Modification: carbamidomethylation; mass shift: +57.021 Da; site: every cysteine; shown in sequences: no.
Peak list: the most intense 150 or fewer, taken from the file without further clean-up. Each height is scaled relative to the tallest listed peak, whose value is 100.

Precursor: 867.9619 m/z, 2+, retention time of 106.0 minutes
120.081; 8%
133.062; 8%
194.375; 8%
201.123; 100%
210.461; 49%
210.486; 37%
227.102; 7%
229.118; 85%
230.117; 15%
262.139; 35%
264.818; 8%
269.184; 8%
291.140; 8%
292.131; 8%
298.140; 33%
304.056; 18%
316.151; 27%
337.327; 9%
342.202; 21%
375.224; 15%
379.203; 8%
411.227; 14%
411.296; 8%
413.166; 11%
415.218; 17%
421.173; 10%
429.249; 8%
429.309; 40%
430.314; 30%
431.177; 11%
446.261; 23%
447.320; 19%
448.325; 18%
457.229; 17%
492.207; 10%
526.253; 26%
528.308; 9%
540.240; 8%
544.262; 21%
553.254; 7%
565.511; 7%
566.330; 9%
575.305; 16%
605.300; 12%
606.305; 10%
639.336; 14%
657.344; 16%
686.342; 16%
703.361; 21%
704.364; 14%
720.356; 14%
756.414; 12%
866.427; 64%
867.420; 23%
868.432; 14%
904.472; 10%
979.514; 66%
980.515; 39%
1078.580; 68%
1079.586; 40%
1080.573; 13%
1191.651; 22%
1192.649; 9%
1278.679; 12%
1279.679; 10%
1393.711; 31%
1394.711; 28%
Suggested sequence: DIIDSLVLYQEAIDK
Estimated confidence: 0.99
Modifications: none; Elemental formula: C78H127N17O27; Share of listed intensity explained: 62%; Organism: Toxoplasma gondii; Neutral mass: 1733.909 Da; Order not shown by the fragments: D1-I2, L8-Y9, D14-K15
What each peak is: 201.123 a2+, 229.118 b2+, 262.139 y2+, 292.131 int. YQ, 298.140 int. IDS-H2O, 316.151 int. IDS, 342.202 b3+, 375.224 y3+, 415.218 int. DSLV, 421.173 int. YQE, 446.261 y4+, 457.229 b4+, 492.207 int. YQEA, 526.253 b5-H2O+, 544.262 b5+, 575.305 y5+, 639.336 b6-H2O+, 657.344 b6+, 686.342 y6-NH3+, 703.361 y6+, 704.364 y6+ 13C, 756.414 b7+, 979.514 y8+, 980.515 y8+ 13C, 1078.580 y9+, 1079.586 y9+ 13C, 1191.651 y10+, 1192.649 y10+ 13C, 1278.679 y11+, 1279.679 y11+ 13C, 1393.711 y12+, 1394.711 y12+ 13C

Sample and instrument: Biological source: Toxoplasma gondii. The digestion used trypsin. The mass spectrometer used for acquisition was Q Exactive HF.